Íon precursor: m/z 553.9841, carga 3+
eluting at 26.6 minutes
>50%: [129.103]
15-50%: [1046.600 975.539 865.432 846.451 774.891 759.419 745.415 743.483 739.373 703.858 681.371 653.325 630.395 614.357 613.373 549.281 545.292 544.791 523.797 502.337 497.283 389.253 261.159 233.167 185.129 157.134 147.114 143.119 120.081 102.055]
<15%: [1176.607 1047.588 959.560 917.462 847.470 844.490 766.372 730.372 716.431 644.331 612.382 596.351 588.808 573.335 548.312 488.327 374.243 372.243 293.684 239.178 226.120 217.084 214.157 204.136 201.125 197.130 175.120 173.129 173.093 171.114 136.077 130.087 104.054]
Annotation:
y_1	147.114
y_2	204.136
y_3	261.159
y_4	374.243
y_5	502.337
y_6	630.395
y_7	743.483
y_7++	372.243
y_9	959.560
y_10	1046.600
y_10++	523.797
y_11++	573.335
y_13++	681.371
y_14++	745.415
b_2	171.114
b_6	614.357
b_9	917.462
y_1-H2O	129.103
y_1-NH3	130.087
y_6-NH3	613.373
b_5-H2O	497.283
b_6-H2O	596.351
a_2	143.119
precursor-NH3+++	548.312
immonium E	102.055
Likeliest peptide: GLKDTVSSEIQKLGGK (confidence 99%)
Modified residues: none; Elemental formula: C71H126N20O25; Backbone bonds with an ion: 12 of 15; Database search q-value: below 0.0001; From protein: Leu/Ile/Val-binding protein family signature (DEACI_1260, A0A8S0XVU6); Location: 193-208

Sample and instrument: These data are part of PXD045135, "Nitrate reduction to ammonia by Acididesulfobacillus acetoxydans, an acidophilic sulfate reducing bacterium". Sample species: Acididesulfobacillus acetoxydans. The peptides come from proteins digested with trypsin. Data were collected with HCD fragmentation on Orbitrap Exploris 480.